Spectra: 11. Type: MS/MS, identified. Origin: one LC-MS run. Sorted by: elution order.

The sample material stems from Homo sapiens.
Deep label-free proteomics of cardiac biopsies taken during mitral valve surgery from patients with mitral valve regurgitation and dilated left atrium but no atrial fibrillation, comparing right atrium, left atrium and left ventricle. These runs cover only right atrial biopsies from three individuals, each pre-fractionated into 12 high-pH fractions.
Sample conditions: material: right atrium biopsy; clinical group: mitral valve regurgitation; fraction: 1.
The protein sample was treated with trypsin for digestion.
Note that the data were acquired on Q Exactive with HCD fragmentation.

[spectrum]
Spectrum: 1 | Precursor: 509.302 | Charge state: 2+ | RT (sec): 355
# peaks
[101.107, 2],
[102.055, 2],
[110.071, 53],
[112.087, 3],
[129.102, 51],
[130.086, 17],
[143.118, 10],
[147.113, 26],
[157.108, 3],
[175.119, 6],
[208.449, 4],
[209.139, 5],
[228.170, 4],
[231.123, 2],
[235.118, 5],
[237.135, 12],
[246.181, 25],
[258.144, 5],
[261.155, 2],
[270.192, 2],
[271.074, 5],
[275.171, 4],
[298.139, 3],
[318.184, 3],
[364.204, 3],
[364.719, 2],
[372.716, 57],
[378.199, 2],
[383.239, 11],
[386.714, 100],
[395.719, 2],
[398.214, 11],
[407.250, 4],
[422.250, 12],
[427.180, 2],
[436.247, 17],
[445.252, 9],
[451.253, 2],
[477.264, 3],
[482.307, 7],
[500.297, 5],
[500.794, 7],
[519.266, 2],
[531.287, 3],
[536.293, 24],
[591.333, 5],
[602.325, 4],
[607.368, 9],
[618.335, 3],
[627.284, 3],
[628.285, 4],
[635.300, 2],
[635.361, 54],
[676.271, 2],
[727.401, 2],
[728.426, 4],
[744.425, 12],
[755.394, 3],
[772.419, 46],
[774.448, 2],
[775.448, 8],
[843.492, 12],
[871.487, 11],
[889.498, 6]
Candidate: RIHEVHVK
ID confidence: secure
Cleavages seen: 6 of 7
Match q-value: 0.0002
Organism: Homo sapiens
Identified fragments: 101.107: immonium K, 102.055: immonium E, 110.071: immonium H, 112.087: immonium R-NH3, 129.102: y1-H2O, 130.086: y1-NH3, 147.113: y1, 209.139: internal-VH-CO, 228.170: y2-H2O, 237.135: internal-VH, 246.181: y2, 270.192: b2, 318.184: b5(2+), 378.199: b6-NH3(2+), 383.239: y3, 386.714: b6(2+), 407.250: b3, 436.247: b7(2+), 482.307: y4, 500.297: p-H2O(2+), 519.266: b4-NH3, 536.293: b4, 607.368: a5, 618.335: b5-NH3, 635.361: b5, 744.425: a6, 755.394: b6-NH3, 772.419: b6, 843.492: a7, 871.487: b7

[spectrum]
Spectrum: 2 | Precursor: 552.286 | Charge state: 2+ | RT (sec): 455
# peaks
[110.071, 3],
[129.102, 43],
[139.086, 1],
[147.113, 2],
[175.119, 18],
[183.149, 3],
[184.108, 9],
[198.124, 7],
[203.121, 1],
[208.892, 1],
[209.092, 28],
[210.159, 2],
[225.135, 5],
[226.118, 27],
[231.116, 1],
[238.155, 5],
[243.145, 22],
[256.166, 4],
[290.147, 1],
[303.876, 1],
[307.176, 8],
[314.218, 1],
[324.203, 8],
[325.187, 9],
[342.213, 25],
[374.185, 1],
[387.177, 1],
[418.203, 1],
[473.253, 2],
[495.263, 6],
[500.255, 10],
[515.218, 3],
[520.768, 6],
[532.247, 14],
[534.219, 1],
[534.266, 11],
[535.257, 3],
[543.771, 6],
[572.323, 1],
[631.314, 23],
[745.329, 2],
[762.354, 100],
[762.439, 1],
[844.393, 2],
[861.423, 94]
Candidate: NKVMVNQDR
ID confidence: secure
Cleavages seen: 8 of 8
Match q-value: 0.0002
Organism: Homo sapiens
Identified fragments: 175.119: y1, 203.121: internal-VM-CO, 225.135: b2-H2O, 226.118: b2-NH3, 231.116: internal-VM, 243.145: b2, 290.147: y2, 314.218: a3, 324.203: b3-H2O, 325.187: b3-NH3, 342.213: b3, 418.203: y3, 473.253: b4, 495.263: y8(2+), 515.218: y4-NH3, 532.247: y4, 543.771: p-NH3(2+), 572.323: b5, 631.314: y5, 745.329: y6-NH3, 762.354: y6, 844.393: y7-NH3, 861.423: y7

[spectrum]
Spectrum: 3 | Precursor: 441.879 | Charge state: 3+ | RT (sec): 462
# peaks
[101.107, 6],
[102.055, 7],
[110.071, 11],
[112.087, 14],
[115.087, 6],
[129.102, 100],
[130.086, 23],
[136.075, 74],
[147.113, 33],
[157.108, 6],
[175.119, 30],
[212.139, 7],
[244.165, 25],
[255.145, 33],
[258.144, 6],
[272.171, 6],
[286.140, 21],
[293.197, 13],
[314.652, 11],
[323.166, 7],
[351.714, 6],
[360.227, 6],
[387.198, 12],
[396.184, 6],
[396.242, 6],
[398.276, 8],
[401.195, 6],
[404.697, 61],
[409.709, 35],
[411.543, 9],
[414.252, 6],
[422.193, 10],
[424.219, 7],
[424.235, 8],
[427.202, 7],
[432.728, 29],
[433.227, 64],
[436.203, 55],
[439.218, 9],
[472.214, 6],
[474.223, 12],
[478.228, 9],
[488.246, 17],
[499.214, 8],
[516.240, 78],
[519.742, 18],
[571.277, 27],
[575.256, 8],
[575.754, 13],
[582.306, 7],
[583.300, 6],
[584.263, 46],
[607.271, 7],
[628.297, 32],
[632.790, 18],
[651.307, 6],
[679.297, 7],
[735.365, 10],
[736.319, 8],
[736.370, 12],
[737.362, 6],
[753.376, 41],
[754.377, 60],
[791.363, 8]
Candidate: RETEYGPC(cam)RR
ID confidence: secure
Cleavages seen: 7 of 9
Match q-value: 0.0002
Organism: Homo sapiens
Identified fragments: 102.055: immonium E, 112.087: immonium R-NH3, 136.075: immonium Y, 157.108: y1-H2O, 175.119: y1, 286.140: y4-NH3(2+), 314.652: y5-NH3(2+), 323.166: y5(2+), 387.198: b3, 396.184: y6-NH3(2+), 404.697: y6(2+), 436.203: p-NH3(3+), 474.223: y3-NH3, 488.246: a4, 499.214: b4-NH3, 516.240: b4, 519.742: y8(2+), 571.277: y4-NH3, 575.256: b9(2+), 575.754: y9-NH3(2+), 584.263: y9(2+), 628.297: y5-NH3, 651.307: a5, 679.297: b5, 736.319: b6, 791.363: y6-NH3

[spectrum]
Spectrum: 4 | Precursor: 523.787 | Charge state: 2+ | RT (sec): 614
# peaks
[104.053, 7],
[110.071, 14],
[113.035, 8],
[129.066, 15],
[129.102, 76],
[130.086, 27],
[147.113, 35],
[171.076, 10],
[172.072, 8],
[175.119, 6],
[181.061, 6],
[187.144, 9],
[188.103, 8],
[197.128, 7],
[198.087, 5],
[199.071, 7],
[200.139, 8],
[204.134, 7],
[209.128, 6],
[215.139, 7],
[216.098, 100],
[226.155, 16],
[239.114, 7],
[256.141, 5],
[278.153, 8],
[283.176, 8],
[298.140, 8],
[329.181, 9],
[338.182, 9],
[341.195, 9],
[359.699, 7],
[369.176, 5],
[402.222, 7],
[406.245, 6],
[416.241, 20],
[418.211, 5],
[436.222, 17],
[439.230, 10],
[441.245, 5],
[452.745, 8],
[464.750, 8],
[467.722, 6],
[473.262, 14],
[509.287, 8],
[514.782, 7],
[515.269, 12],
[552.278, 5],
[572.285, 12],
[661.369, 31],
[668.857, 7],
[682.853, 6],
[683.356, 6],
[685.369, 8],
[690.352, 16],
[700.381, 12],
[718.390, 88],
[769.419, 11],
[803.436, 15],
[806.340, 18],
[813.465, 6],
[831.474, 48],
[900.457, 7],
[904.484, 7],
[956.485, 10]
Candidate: TNLGPKGTMK
ID confidence: secure
Cleavages seen: 7 of 9
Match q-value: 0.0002
Identified fragments: 104.053: immonium M, 129.102: y1-H2O, 130.086: y1-NH3, 147.113: y1, 188.103: a2, 198.087: b2-H2O, 199.071: b2-NH3, 216.098: b2, 226.155: internal-PK, 278.153: y2, 283.176: internal-GPK, 329.181: b3, 359.699: y7(2+), 369.176: b4-NH3, 416.241: y8(2+), 418.211: y4-H2O, 436.222: y4, 464.750: y9-NH3(2+), 473.262: y9(2+), 514.782: p-H2O(2+), 515.269: p-NH3(2+), 661.369: y6, 700.381: y7-H2O, 718.390: y7, 769.419: b8, 813.465: y8-H2O, 831.474: y8, 900.457: b9

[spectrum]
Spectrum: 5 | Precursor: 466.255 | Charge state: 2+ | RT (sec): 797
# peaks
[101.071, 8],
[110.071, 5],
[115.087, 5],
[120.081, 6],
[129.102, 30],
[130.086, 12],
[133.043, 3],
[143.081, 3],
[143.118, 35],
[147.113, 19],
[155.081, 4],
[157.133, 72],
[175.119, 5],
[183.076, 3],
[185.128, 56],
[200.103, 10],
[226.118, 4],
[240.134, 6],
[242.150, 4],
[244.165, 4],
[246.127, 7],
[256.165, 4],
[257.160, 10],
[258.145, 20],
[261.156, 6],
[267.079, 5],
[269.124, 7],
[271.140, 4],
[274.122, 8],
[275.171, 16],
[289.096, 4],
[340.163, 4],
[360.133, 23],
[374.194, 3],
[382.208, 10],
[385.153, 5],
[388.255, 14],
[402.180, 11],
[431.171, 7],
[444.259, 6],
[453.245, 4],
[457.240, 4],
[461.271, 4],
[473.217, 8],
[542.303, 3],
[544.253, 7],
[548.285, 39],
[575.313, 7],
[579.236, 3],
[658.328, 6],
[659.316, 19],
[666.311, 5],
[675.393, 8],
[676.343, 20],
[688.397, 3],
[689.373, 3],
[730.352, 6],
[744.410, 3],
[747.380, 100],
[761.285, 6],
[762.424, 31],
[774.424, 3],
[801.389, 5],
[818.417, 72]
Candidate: LAAQC(cam)IQK
ID confidence: secure
Cleavages seen: 7 of 7
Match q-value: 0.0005
Organism: Homo sapiens
Identified fragments: 101.071: immonium Q, 115.087: internal-AA-CO, 129.102: y1-H2O, 130.086: y1-NH3, 133.043: immonium C(cam), 143.081: internal-AA, 147.113: y1, 157.133: a2, 185.128: b2, 200.103: internal-AQ, 242.150: internal-IQ, 246.127: internal-C(cam)I-CO, 256.165: b3, 257.160: y2-H2O, 258.145: y2-NH3, 271.140: internal-AAQ, 274.122: internal-C(cam)I, 275.171: y2, 289.096: internal-QC(cam), 360.133: internal-AQC(cam), 374.194: y6(2+), 388.255: y3, 402.180: internal-QC(cam)I, 431.171: internal-AAQC(cam), 473.217: internal-AQC(cam)I, 544.253: b5, 548.285: y4, 659.316: y5-NH3, 676.343: y5, 730.352: y6-NH3, 747.380: y6, 801.389: y7-NH3, 818.417: y7

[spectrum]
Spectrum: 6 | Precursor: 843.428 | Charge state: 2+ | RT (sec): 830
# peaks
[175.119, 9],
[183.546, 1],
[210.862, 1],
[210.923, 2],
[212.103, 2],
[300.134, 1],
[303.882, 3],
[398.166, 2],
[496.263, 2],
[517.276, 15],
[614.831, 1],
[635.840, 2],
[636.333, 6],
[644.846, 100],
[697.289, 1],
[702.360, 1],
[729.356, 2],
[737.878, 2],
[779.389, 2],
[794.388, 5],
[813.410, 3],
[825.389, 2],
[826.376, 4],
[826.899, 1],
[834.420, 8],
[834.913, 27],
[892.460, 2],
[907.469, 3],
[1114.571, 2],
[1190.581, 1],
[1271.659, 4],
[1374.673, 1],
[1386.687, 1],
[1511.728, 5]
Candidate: NPADPQRIPSNPSHR
ID confidence: secure
Cleavages seen: 8 of 14
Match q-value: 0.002
Organism: Homo sapiens
Identified fragments: 175.119: y1, 212.103: b2, 398.166: b4, 496.263: y4, 635.840: y11-H2O(2+), 636.333: y11-NH3(2+), 644.846: y11(2+), 702.360: y12(2+), 729.356: y13-NH3(2+), 737.878: y13(2+), 794.388: y7, 834.420: p-H2O(2+), 834.913: p-NH3(2+), 892.460: b8, 907.469: y8, 1190.581: b11, 1271.659: y11-NH3, 1374.673: b13, 1386.687: y12-NH3, 1511.728: b14

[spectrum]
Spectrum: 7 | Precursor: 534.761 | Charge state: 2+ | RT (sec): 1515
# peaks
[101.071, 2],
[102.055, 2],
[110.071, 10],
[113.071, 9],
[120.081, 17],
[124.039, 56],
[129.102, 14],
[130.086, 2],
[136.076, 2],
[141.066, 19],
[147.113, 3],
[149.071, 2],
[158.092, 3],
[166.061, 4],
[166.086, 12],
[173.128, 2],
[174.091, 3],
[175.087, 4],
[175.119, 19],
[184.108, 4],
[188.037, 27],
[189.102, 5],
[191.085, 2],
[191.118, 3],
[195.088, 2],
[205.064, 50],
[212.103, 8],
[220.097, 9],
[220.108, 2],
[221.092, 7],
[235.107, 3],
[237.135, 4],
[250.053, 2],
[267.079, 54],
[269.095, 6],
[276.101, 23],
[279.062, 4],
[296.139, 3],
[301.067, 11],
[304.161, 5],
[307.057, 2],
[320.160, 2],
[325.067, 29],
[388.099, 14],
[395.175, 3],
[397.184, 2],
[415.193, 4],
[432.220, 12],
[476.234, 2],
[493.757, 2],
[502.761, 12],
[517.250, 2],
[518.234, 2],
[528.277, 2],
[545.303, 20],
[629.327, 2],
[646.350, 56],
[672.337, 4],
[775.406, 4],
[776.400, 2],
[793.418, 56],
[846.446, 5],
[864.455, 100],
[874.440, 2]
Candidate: GM(ox)AFTLQER
ID confidence: secure
Cleavages seen: 7 of 8
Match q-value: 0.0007
Organism: Homo sapiens
Identified fragments: 101.071: immonium Q, 102.055: immonium E, 120.081: immonium F, 141.066: b2-CH4SO, 158.092: y1-NH3, 175.119: y1, 205.064: b2, 212.103: b3-CH4SO, 276.101: b3, 304.161: y2, 320.160: internal-AFT, 415.193: y3-NH3, 432.220: y3, 502.761: p-CH4SO(2+), 528.277: y4-NH3, 545.303: y4, 629.327: y5-NH3, 646.350: y5, 775.406: y6-H2O, 776.400: y6-NH3, 793.418: y6, 846.446: y7-H2O, 864.455: y7

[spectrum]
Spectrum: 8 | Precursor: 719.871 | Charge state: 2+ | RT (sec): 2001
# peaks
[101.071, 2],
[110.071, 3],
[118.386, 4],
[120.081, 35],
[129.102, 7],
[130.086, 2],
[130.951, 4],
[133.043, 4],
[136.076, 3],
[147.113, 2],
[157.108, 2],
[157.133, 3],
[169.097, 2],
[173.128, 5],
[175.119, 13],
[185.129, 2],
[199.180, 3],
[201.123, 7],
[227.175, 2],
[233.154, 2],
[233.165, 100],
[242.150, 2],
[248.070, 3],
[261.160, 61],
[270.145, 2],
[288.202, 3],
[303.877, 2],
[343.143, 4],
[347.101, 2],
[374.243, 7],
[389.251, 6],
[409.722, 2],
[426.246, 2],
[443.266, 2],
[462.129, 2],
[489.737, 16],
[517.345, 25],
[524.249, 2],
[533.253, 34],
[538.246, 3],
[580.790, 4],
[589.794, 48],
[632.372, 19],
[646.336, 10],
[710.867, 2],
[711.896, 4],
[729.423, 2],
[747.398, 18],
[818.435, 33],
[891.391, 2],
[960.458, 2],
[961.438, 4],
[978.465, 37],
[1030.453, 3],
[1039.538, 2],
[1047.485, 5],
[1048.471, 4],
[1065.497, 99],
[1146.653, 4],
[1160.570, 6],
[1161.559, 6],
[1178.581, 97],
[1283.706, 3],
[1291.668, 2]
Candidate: FILSC(cam)ADDKTLR
ID confidence: secure
Cleavages seen: 11 of 11
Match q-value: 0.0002
Organism: Homo sapiens
Identified fragments: 120.081: immonium F, 133.043: immonium C(cam), 157.108: y1-H2O, 173.128: internal-LS-CO, 175.119: y1, 199.180: internal-IL-CO, 201.123: internal-LS, 227.175: internal-IL, 233.165: a2, 248.070: internal-SC(cam), 261.160: b2, 288.202: y2, 347.101: internal-C(cam)AD, 374.243: b3, 389.251: y3, 409.722: y7(2+), 443.266: b4-H2O, 462.129: internal-C(cam)ADD, 489.737: y8(2+), 517.345: y4, 524.249: y9-H2O(2+), 533.253: y9(2+), 580.790: y10-H2O(2+), 589.794: y10(2+), 632.372: y5, 646.336: y11(2+), 710.867: p-H2O(2+), 747.398: y6, 818.435: y7, 960.458: y8-H2O, 961.438: y8-NH3, 978.465: y8, 1047.485: y9-H2O, 1048.471: y9-NH3, 1065.497: y9, 1160.570: y10-H2O, 1161.559: y10-NH3, 1178.581: y10, 1291.668: y11

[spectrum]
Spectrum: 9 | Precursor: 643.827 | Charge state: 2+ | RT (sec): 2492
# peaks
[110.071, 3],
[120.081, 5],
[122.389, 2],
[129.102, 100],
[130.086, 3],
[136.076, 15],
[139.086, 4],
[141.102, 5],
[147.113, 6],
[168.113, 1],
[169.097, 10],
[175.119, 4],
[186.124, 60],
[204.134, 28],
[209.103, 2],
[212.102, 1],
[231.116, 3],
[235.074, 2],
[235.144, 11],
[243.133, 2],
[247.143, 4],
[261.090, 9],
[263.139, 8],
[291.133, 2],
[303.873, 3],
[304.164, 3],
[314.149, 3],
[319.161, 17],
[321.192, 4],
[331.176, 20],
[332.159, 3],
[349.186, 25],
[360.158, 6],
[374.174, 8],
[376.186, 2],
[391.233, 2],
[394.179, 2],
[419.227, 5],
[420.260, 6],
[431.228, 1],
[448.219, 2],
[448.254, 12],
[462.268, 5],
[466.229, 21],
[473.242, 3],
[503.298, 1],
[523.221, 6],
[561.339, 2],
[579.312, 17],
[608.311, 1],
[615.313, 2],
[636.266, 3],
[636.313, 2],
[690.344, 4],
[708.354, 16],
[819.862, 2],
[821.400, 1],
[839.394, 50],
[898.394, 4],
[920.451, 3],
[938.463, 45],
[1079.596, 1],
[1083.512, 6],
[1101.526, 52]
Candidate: GKYVMELFDGK
ID confidence: secure
Cleavages seen: 10 of 10
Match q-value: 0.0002
Organism: Homo sapiens
Identified fragments: 120.081: immonium F, 129.102: y1-H2O, 130.086: y1-NH3, 136.076: immonium Y, 147.113: y1, 168.113: b2-H2O, 169.097: b2-NH3, 186.124: b2, 204.134: y2, 231.116: internal-VM, 235.144: internal-YV-CO, 243.133: internal-EL, 261.090: internal-ME, 263.139: internal-YV, 319.161: y3, 321.192: a3, 331.176: b3-H2O, 332.159: b3-NH3, 349.186: b3, 360.158: internal-VME, 374.174: internal-MEL, 376.186: internal-LFD, 391.233: internal-KYV, 394.179: internal-YVM, 420.260: a4, 431.228: b4-NH3, 448.219: y4-H2O, 448.254: b4, 466.229: y4, 473.242: internal-VMEL, 523.221: internal-YVME, 579.312: y5, 615.313: y10(2+), 690.344: y6-H2O, 708.354: y6, 839.394: y7, 920.451: y8-H2O, 938.463: y8, 1083.512: b9, 1101.526: y9

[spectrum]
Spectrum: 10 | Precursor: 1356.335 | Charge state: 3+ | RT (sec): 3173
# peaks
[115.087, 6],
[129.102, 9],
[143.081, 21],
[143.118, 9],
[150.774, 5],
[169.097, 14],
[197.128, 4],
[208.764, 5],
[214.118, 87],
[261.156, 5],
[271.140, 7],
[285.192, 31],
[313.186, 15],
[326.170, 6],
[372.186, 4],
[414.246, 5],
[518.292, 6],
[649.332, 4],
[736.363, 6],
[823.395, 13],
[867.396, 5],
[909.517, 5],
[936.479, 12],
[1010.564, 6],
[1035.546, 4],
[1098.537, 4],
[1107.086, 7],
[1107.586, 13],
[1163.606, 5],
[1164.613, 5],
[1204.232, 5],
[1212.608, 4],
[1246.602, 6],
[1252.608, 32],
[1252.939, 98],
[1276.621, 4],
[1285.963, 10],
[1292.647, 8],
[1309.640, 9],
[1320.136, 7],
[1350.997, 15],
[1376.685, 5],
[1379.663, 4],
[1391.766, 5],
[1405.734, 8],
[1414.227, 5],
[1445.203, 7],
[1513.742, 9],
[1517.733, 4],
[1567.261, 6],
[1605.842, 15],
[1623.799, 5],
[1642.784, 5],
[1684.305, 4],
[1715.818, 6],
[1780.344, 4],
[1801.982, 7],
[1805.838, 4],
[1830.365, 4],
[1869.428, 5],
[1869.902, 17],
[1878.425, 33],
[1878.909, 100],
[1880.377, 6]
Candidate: AAAVPVEFQEHHLSEVQNMASEEKLEQVLSSMKENK
ID confidence: probable
Cleavages seen: 13 of 35
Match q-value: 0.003
Organism: Homo sapiens
Identified fragments: 115.087: a2, 129.102: y1-H2O, 143.081: b2, 214.118: b3, 261.156: y2, 285.192: a4, 313.186: b4, 326.170: internal-PVE, 372.186: y3-H2O, 518.292: y4, 649.332: y5, 736.363: y6, 823.395: y7, 936.479: y8, 1035.546: y9, 1163.606: y10, 1164.613: y10 iso1, 1292.647: y11, 1379.663: b25-NH3(2+), 1405.734: y12

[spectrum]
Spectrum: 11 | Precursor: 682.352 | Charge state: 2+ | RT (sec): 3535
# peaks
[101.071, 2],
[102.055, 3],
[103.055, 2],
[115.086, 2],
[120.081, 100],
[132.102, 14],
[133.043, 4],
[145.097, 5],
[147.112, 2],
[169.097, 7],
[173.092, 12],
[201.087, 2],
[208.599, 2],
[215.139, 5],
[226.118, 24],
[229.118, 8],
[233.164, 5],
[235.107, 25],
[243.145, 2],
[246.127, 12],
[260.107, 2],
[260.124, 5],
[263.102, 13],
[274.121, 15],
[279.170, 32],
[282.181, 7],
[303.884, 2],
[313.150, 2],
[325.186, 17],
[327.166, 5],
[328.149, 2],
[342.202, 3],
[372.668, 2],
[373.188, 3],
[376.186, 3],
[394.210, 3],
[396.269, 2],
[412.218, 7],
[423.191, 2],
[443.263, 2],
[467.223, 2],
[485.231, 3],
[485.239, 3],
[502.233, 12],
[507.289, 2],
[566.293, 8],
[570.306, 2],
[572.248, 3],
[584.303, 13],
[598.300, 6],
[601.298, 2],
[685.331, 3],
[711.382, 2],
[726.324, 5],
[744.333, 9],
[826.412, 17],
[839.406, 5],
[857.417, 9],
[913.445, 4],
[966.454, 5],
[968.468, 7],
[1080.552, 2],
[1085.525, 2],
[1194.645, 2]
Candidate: TASPQVC(cam)ILDFI
ID confidence: secure
Cleavages seen: 8 of 11
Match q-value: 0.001
Organism: Homo sapiens
Identified fragments: 101.071: immonium Q, 120.081: immonium F, 132.102: y1, 133.043: immonium C(cam), 145.097: a2, 173.092: b2, 226.118: internal-PQ, 229.118: internal-LD, 235.107: internal-DF-CO, 246.127: internal-C(cam)I-CO, 260.107: internal-VC(cam), 260.124: b3, 263.102: internal-DF, 274.121: internal-C(cam)I, 279.170: y2, 313.150: internal-SPQ, 325.186: internal-PQV, 342.202: internal-ILD, 373.188: internal-VC(cam)I, 376.186: y3-H2O, 412.218: internal-SPQV, 467.223: b5-H2O, 485.239: b5, 502.233: internal-C(cam)ILD, 566.293: b6-H2O, 584.303: b6, 598.300: internal-PQVC(cam)I, 711.382: internal-PQVC(cam)IL, 726.324: b7-H2O, 744.333: b7, 839.406: b8-H2O, 857.417: b8, 1085.525: b10